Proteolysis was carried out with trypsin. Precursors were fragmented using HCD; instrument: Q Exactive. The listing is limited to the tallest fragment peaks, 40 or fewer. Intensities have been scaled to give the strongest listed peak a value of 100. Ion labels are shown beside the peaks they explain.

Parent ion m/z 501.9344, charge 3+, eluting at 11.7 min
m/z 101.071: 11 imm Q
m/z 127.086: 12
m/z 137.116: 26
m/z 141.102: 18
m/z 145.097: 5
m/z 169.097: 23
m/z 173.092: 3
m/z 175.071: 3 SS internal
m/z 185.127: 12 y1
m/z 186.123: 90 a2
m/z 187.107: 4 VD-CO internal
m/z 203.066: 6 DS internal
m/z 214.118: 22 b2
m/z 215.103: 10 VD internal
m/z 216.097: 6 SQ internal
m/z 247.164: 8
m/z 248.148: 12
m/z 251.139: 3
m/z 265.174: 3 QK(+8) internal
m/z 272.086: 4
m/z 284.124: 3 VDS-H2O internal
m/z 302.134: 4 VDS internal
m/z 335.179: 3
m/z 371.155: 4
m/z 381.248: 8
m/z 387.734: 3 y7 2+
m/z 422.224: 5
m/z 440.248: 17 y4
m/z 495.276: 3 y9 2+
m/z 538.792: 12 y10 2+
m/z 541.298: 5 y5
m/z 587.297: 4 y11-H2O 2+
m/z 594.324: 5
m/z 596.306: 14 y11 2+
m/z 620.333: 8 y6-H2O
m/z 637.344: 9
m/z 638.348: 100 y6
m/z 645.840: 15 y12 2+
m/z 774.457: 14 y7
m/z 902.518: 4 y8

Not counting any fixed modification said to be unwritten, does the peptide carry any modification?
Yes. What should be reported: a heavy SILAC label on K8 and a heavy SILAC label on R14.

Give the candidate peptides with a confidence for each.
NVVDSSQK(+8)PTPSAR(+10) (0.99)

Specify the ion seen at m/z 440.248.
m/z 440.248 represents y4, namely the last 4 residues (PSAR), charge 1+.